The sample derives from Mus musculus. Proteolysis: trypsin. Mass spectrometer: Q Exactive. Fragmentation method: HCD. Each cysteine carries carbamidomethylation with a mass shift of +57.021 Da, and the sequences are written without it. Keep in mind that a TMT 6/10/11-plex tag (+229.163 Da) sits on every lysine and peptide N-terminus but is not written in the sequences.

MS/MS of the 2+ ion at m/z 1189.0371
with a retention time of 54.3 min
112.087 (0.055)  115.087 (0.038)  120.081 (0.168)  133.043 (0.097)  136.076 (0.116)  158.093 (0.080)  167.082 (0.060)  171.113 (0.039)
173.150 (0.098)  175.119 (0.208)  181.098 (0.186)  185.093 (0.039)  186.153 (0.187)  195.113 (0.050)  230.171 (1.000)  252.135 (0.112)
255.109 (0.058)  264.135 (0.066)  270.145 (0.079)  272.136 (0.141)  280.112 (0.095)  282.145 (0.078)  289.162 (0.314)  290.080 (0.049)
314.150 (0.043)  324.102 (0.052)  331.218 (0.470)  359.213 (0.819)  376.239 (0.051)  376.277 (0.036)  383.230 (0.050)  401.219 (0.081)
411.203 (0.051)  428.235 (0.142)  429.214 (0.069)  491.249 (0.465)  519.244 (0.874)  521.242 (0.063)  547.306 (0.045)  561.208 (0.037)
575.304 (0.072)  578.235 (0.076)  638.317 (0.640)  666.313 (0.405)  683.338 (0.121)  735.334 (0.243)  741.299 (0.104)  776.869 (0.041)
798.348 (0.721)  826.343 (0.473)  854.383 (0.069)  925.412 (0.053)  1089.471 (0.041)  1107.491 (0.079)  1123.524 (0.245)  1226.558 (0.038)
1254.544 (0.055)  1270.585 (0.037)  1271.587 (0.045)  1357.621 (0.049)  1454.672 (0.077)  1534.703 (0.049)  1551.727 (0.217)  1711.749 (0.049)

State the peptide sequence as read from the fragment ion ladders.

The precursor, m/z 1189.0371 with charge state 2+, has neutral mass 2376.060 Da.

y series from the C-terminal end, starting value H2O + H+ (19.018):
y1 175.119: +156.101 = R
y2 289.162: +114.043 = N
y4 578.235: +289.073 = tentatively C(+57.02) + E, order unknown
y5 741.299: +163.064 = Y
y6 854.383: +113.084 = L/I
y7 925.412: +71.029 = A
y9 1123.524: +198.112 = tentatively P + T, order unknown
y10 1270.585: +147.061 = F
y11 1357.621: +87.036 = S
y12 1454.672: +97.051 = P
y13 1551.727: +97.055 = P
y14 1711.749: +160.022 = C(+57.02)
Last y ion to whole peptide (MH+): 665.32 = an unresolved gap

From a start of one proton (1.007), the b ions read from the N-terminal end:
b1 359.213: +358.206 = E with the terminal +229.16
b2 519.244: +160.031 = C(+57.02)
b3 666.313: +147.069 = F
b4 826.343: +160.030 = C(+57.02)
b ion 1254.544: +428.201 = an unresolved gap

The steps fix ECFCPPSF<198.112>ALY<289.073>NR, where a mass stands for residues that they leave open. L stands for leucine or isoleucine, which have the same mass.

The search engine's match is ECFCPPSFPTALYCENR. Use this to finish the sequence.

198.112: PT, 198.100 by calculation
289.073: C[Carbamidomethyl]E, 289.073 by calculation
The whole peptide comes to 2376.054 Da, against 2376.060 measured.

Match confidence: near certain
Explained peaks:
112.087  Imm-R-NH3
120.081  Imm-F
133.043  Imm-C(cam)
136.076  Imm-Y
158.093  y1-NH3
167.082  int. PS-H2O
175.119  y1
185.093  int. PS
195.113  int. PP
230.171  cleaved tag
252.135  int. PTA-H2O
264.135  int. PPS-H2O
270.145  int. PTA
272.136  y2-NH3
282.145  int. PPS
289.162  y2
290.080  int. CE
324.102  int. YC
331.218  a1
359.213  b1
383.230  int. PTAL
429.214  int. PPSF
491.249  a2
519.244  b2
561.208  y4-NH3
578.235  y4
638.317  a3
666.313  b3
741.299  y5
798.348  a4
826.343  b4
854.383  y6
925.412  y7
1089.471  b7-H2O
1123.524  y9
1226.558  a8
1254.544  b8
1270.585  y10
1271.587  y10 isotope
1357.621  y11
1454.672  y12
1534.703  y13-NH3
1551.727  y13
1711.749  y14